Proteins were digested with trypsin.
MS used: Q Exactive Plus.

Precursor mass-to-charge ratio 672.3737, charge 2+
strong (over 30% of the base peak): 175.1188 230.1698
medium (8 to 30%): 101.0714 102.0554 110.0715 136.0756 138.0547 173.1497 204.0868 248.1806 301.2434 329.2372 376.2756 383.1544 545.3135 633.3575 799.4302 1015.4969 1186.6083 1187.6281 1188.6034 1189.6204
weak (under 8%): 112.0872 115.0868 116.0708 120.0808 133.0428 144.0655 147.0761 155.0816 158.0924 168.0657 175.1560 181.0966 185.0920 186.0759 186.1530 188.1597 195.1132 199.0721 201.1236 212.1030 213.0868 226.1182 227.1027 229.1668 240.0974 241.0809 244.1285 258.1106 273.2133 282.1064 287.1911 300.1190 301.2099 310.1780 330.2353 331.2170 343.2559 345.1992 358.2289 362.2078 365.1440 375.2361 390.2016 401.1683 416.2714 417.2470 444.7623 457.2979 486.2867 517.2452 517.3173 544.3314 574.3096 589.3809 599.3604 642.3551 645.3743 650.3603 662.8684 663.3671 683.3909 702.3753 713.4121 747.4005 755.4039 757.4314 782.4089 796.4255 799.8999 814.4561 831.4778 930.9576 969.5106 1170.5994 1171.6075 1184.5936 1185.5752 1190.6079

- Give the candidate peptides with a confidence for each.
  (+229.16)-VSEPPTETVR - 99%

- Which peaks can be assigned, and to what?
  [(102.06, "Imm-E"), (112.09, "Imm-R-NH3"), (158.09, "y1-NH3"), (175.12, "y1"), (230.17, "cleaved tag"), (301.24, "a1"), (329.24, "b1"), (375.24, "y3"), (416.27, "b2"), (517.32, "a3"), (545.31, "b3"), (642.36, "b4"), (663.37, "precursor-H2O++"), (702.38, "y6"), (782.41, "y7-NH3"), (799.43, "y7"), (969.51, "b7"), (1015.50, "y9")]

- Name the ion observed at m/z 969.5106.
  m/z 969.5106 is identified as b7, representing the first 7 residues (VSEPPTE), charge 1+.

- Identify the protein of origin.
  Alpha-2-macroglobulin (A2M, F6RI47), residues 726 to 735.